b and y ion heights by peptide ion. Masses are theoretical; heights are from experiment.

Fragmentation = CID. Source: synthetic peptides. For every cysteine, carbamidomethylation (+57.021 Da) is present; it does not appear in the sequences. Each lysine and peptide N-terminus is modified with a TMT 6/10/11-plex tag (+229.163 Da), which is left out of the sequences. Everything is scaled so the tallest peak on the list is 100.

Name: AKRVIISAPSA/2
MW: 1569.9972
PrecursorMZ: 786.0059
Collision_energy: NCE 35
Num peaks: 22
274.140 13 y3
301.207 5 b1
345.177 4 y4
432.209 2 y5
513.863 35 b5²⁺
545.293 2 y6
570.405 32 b6²⁺
613.921 80 b7²⁺
635.906 63 y10²⁺
649.440 100 b8²⁺
658.465 6 b2
697.966 30 b9²⁺
741.482 74 b10²⁺
757.445 5 y8
814.566 3 b3
913.547 7 y9
1026.719 7 b5
1139.803 10 b6
1226.835 6 b7
1270.804 10 y10
1297.872 25 b8
1394.925 1 b9

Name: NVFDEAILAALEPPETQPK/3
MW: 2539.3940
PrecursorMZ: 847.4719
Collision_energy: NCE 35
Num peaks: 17
376.276 2 y1
464.769 2 y6²⁺
473.328 18 y2
513.295 100 y7²⁺
577.816 1 y8²⁺
702.435 2 y4
831.477 2 y5
905.457 3 b6
928.530 3 y6
1018.541 6 b7
1025.583 74 y7
1131.625 4 b8
1154.625 6 y8
1202.662 4 b9
1273.699 2 b10
1386.783 1 b11
1515.826 18 b12

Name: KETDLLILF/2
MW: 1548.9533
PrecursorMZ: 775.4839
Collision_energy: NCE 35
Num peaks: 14
279.170 1 y2
466.776 10 b4²⁺
523.318 12 b5²⁺
579.860 31 b6²⁺
587.428 1 b1
618.422 1 y5
636.402 100 b7²⁺
692.944 73 b8²⁺
716.471 2 b2
733.449 1 y6
932.545 2 b4
1045.629 1 b5
1158.714 3 b6
1271.797 2 b7

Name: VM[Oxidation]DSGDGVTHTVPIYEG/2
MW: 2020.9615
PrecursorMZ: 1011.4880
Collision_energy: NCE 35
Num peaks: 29
329.239 2 b1
368.145 9 y3
476.274 1 b2
578.282 76 y5
591.301 22 b3
622.793 9 b10²⁺
673.316 28 b11²⁺
677.350 11 y6
678.333 5 b4
722.851 37 b12²⁺
735.354 1 b5
771.377 8 b13²⁺
778.398 2 y7
827.919 35 b14²⁺
847.372 1 y16²⁺
850.381 46 b6
907.403 6 b7
909.451 23 b15²⁺
915.457 9 y8
973.972 55 b16²⁺
1016.505 1 y9
1107.519 14 b9
1172.595 22 y11
1244.578 13 b10
1344.643 2 y13
1345.625 17 b11
1431.675 16 y14
1444.694 100 b12
1693.737 1 y16

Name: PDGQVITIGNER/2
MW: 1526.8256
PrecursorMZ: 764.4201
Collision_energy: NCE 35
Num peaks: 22
304.162 1 y2
345.182 3 y6²⁺
418.204 1 y3
442.250 92 b2
475.226 11 y4
499.271 4 b3
515.288 3 y9²⁺
588.310 7 y5
627.330 24 b4
689.358 17 y6
726.398 32 b5
802.442 20 y7
839.482 30 b6
901.510 13 y8
940.530 15 b7
1029.569 4 y9
1053.614 11 b8
1086.590 100 y10
1110.636 4 b9
1201.617 6 y11
1224.679 3 b10
1353.721 15 b11

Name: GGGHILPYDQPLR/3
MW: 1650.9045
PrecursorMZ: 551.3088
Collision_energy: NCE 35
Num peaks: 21
269.650 32 b4²⁺
326.192 100 b5²⁺
382.734 89 b6²⁺
385.256 3 y3
401.235 6 b3
431.261 3 b7²⁺
444.732 44 y7²⁺
501.274 19 y8²⁺
513.314 16 y4
538.294 43 b4
570.306 16 b9²⁺
628.341 6 y5
634.335 2 b10²⁺
651.378 14 b5
682.862 4 b11²⁺
683.367 1 y12²⁺
739.404 2 b12²⁺
764.462 27 b6
791.405 4 y6
888.457 87 y7
1001.541 8 y8

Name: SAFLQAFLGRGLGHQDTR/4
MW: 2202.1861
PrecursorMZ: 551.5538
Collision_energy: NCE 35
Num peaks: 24
276.167 29 y2
328.659 1 y5²⁺
388.239 6 b2
391.194 1 y3
452.909 6 y12³⁺
476.588 7 y13³⁺
519.252 8 y4
520.273 2 y9²⁺
535.308 28 b3
562.321 3 b14³⁺
605.326 22 y11²⁺
605.992 3 y16³⁺
643.349 100 b16³⁺
648.392 12 b4
678.860 35 y12²⁺
689.396 1 b11²⁺
713.333 1 y6
714.379 45 y13²⁺
745.938 4 b12²⁺
774.448 9 b13²⁺
776.450 5 b5
778.408 12 y14²⁺
842.978 2 b14²⁺
847.488 5 b6

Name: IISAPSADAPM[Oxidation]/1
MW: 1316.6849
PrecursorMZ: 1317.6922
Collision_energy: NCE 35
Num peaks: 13
456.338 6 b2
543.370 9 b3
614.407 25 b4
704.292 8 y7
711.460 2 b5
775.329 2 y8
798.492 5 b6
862.361 2 y9
869.529 9 b7
975.445 2 y10
984.556 100 b8
1055.593 79 b9
1152.646 4 b10